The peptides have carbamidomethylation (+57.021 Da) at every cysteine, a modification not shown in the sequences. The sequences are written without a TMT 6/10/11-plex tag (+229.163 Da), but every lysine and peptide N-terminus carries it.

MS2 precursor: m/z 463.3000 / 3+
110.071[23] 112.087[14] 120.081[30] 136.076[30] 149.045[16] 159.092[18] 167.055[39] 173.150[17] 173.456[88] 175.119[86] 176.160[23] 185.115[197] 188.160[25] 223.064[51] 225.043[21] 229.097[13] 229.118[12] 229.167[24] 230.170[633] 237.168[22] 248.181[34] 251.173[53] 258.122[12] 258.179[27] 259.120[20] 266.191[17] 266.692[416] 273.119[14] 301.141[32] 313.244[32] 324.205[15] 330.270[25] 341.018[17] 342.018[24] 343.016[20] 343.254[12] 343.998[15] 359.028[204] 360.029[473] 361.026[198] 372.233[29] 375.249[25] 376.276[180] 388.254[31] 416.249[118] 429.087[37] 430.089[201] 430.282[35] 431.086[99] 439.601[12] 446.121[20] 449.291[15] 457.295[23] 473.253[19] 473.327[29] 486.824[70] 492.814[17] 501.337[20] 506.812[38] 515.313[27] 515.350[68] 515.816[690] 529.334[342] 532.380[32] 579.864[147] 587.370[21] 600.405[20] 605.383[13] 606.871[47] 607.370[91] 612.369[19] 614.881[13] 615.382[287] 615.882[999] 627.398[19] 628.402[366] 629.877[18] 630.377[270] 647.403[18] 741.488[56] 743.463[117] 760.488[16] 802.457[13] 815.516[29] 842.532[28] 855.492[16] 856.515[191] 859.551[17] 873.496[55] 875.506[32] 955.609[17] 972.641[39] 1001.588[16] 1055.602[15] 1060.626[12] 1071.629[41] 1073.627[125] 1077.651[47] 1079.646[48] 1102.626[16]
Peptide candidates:
1) WLVIDRK: 99%
Modified residues: only the fixed ones; Molecular formula: C60[13C]8H112N14[15N]2O14; Calculated mass: 1386.8753 Da; Matched intensity: 38%; Observed mass: 1386.878 Da
Matched peaks:
ion	m/z
whole tag	230.170
y2++	266.692
b3	628.402
b2	529.334
y3-NH3	630.377
b5	856.515
y1	376.276
b1	416.249
y4-NH3	743.463
y6++	486.824
y2-NH3	515.350
b4	741.488
y6	972.641
b6++	506.812
y5++	430.282
y2	532.380
a1	388.254
y4-NH3++	372.233
y5-NH3	842.532
y2-NH3++	258.179
parent-H2O+++	457.295
a2	501.337
a3	600.405
imm. W	159.092
y3	647.403
y6-NH3	955.609
y5	859.551
y4	760.488
y3++	324.205
imm. R-NH3	112.087

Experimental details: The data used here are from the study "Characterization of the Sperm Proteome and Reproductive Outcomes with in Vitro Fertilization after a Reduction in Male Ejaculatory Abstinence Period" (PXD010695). Taxon: Homo sapiens. Sample details: material: sperm from semen; clinical group: normal. Protease for the digest: trypsin. Peptides were fragmented with HCD and the spectra were recorded on Orbitrap Fusion.